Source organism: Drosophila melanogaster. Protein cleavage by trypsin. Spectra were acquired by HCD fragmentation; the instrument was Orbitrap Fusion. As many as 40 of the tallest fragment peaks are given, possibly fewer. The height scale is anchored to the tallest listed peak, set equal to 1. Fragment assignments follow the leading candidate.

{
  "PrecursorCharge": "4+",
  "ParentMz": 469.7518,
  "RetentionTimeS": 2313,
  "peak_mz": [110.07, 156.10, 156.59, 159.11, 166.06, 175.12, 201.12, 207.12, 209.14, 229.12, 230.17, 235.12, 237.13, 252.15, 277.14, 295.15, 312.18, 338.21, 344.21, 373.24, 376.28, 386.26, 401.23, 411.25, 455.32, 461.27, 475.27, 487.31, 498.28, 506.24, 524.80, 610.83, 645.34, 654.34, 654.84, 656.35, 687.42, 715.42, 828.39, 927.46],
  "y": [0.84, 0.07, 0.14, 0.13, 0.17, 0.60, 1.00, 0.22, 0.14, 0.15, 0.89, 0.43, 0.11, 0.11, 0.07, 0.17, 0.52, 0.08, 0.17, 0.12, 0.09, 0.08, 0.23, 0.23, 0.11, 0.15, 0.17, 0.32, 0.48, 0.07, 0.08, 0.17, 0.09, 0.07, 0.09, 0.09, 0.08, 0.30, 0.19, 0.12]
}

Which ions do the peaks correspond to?
a2 at 201.12; whole tag at 230.17; imm H at 110.07; y1 at 175.12; y2 at 312.18; y4 at 498.28; int. PH at 235.12; int. EK(tmt) at 487.31; b4 at 715.42; y3 at 411.25; int. PH-CO at 207.12; y8 at 828.39; y2-NH3 at 295.15; b6(2+) at 475.27; b9(2+) at 610.83; b2 at 229.12; y2(2+) at 156.59; int. HV-CO at 209.14; y9 at 927.46; int. HV at 237.13; int. K(tmt)P at 455.32; y6 at 656.35; b10(2+)+i at 654.84; b10-H2O(2+) at 645.34; a4 at 687.42; b7(2+) at 524.80; int. PHVGD at 506.24; b10(2+) at 654.34

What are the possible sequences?
DIEK(tmt)PHVGDSASVHR (confidence 99%)